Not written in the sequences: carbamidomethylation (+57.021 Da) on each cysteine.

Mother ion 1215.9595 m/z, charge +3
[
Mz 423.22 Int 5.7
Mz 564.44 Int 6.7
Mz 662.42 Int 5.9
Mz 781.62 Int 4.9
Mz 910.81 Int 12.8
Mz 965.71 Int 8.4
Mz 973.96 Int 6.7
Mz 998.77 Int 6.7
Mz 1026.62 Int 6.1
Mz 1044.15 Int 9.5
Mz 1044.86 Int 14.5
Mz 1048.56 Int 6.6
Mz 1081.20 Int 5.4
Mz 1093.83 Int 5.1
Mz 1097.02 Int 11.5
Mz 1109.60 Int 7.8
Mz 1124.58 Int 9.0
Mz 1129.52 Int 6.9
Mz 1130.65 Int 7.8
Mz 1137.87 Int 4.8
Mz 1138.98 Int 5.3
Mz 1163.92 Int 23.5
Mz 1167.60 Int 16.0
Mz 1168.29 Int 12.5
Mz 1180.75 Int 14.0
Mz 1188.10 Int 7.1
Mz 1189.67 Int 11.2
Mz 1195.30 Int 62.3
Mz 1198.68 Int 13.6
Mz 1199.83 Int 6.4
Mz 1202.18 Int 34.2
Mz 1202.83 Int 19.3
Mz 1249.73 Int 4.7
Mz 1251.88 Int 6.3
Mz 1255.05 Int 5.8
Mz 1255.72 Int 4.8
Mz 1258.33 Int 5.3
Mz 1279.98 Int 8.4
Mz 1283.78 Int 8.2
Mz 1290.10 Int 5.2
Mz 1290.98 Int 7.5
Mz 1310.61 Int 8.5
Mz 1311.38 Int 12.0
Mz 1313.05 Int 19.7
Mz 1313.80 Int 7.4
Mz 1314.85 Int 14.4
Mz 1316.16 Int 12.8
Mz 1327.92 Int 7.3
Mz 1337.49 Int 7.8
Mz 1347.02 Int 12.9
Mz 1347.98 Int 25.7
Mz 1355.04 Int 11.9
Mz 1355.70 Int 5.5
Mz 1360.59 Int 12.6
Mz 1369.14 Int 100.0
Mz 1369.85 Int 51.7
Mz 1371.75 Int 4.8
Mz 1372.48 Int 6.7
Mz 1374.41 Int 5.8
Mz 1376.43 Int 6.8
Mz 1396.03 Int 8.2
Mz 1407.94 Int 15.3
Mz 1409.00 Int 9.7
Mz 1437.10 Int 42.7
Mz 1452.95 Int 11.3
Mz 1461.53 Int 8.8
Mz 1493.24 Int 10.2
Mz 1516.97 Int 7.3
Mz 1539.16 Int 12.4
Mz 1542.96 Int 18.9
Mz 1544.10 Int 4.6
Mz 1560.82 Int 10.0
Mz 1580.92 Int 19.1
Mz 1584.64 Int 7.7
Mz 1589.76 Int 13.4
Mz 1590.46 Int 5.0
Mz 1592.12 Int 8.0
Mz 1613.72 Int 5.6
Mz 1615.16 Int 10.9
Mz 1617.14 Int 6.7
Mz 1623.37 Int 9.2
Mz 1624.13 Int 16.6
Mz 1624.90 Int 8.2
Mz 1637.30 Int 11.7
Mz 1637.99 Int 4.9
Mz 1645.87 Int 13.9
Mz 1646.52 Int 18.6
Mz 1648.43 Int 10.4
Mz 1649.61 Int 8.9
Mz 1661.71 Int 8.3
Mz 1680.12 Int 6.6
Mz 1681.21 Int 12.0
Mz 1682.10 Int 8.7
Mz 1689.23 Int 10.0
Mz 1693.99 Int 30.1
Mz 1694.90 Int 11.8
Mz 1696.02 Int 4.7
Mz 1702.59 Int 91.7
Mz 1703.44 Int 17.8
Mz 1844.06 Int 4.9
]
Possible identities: {"[+43.0058]-DVTGFVLGGHGDDM[+15.9949]VPLVRYSYAGGIPLETLIPK": "very weak"}
Peak annotations: y13+ (1371.75), y19++ (1044.15), y20++ (1093.83), y24++ (1310.61), y26++ (1407.94), y28++ (1493.24), b6+ (662.42), b10+ (1026.62), b12+ (1198.68), b23++ (1255.05), b24++ (1283.78), b26++ (1369.14), y21++ or b33+++ (1167.60), b12+ isotope (1199.83)

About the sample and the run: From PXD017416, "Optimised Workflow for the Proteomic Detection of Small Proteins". The sample analysed here came from Bacillus subtilis subsp. subtilis str. 168. Sample details: strain: 168 trp+; material: cells; extract: Lys-C digest; method: LTQ Orbitrap Elite, CID. Fragmentation method: CID. Fragments were measured at unit resolution, so match them within 0.5 m/z.